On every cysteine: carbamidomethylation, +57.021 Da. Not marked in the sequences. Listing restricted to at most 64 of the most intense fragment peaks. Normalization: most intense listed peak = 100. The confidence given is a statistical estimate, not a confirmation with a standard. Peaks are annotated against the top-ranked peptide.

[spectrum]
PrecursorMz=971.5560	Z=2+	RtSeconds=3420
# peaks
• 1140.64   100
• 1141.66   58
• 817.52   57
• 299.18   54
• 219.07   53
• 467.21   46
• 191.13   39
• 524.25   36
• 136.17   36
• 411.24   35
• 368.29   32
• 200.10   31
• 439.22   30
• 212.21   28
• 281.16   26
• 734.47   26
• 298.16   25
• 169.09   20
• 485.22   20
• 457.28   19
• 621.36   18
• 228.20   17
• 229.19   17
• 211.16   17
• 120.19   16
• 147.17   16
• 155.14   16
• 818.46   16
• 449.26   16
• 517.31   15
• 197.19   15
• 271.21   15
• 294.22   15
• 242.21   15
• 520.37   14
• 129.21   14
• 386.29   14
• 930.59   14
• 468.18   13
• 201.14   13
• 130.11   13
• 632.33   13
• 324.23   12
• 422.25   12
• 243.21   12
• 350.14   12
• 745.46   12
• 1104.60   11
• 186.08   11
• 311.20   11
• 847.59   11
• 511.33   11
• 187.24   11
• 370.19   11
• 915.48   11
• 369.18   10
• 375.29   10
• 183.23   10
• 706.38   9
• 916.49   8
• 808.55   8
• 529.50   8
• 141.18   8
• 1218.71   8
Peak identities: none made
Peptide call: unassigned

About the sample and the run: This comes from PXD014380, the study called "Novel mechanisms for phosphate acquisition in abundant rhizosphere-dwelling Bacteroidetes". Source species: Flavobacterium sp. 316. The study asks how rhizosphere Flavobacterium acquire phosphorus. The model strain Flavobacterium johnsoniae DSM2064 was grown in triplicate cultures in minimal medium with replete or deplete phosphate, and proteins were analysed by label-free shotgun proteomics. Sample conditions: strain: DSM2064 (UW101); treatment: phosphate deplete; dose: 50 µM KH2PO4; medium: Minimal A medium with glucose. Protease: trypsin. MS/MS acquired on Orbitrap Fusion ETD. Fragments were measured at unit resolution, so match them within 0.5 m/z.